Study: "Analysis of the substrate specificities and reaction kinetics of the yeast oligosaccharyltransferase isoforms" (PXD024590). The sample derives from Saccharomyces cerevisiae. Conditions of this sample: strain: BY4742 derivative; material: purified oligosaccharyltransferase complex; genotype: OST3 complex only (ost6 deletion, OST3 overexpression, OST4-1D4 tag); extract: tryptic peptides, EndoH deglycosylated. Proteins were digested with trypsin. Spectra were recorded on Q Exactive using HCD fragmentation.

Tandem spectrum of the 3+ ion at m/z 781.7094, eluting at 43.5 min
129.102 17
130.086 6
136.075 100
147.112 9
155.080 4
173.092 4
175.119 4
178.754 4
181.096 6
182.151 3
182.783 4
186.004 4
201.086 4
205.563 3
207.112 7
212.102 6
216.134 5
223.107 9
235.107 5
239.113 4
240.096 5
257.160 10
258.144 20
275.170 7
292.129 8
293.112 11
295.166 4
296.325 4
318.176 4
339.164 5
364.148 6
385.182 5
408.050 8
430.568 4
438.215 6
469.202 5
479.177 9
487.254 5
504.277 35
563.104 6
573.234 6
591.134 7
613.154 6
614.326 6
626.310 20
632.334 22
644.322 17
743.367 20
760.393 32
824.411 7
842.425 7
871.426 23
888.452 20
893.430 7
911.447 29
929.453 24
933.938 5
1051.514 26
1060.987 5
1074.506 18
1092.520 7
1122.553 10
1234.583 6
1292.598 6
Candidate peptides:
1) EASKLDPTSYEAYQQQTQQK (prob. 0.99)
Formula: C100H155N27O38
Theoretical neutral mass: 2342.1026 Da
Error: +1.6 ppm
Cleavages seen: 13 of 19
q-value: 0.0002
What each peak is:
- y1-H2O, 129.102
- y1-NH3, 130.086
- imm Y, 136.075
- y1, 147.112
- a2, 173.092
- b2, 201.086
- int(AY-CO), 207.112
- int(SK), 216.134
- int(AY), 235.107
- y2-H2O, 257.160
- y2-NH3, 258.144
- y2, 275.170
- int(YQ), 292.129
- int(YE), 293.112
- int(YEA), 364.148
- int(QQQ), 385.182
- y4-NH3, 487.254
- y4, 504.277
- y5-H2O, 614.326
- y5, 632.334
- b6, 644.322
- y6-NH3, 743.367
- y6, 760.393
- b8-H2O, 824.411
- b8, 842.425
- y7-NH3, 871.426
- y7, 888.452
- b9-H2O, 911.447
- b9, 929.453
- y8, 1051.514
- b10-H2O, 1074.506
- b10, 1092.520
- y9, 1122.553
- b12, 1292.598